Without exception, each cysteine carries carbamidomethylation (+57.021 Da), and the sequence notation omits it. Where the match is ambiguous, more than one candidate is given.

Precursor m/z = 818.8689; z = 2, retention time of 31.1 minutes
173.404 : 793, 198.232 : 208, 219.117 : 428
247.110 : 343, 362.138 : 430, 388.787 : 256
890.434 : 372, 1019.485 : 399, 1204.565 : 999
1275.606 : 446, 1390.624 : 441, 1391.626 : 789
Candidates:
1. M[Oxidation]VDAGQEQ[Deamidated]EAMLAAR - weak, 40%
Assignments:
173.404 : 793 (unknown), 198.232 : 208 (unknown), 219.117 : 428 (a2)
247.110 : 343 (b2), 362.138 : 430 (b3), 388.787 : 256 (unknown)
890.434 : 372 (y8), 1019.485 : 399 (y9), 1204.565 : 999 (y11)
1275.606 : 446 (y12), 1390.624 : 441 (y13), 1391.626 : 789 (unknown)

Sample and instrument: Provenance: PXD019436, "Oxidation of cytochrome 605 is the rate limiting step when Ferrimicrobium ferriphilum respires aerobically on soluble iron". The sample comes from Ferrimicrobium acidiphilum DSM 19497. Digestion: trypsin. For these measurements the instrument was Orbitrap Fusion and fragmentation was done by HCD.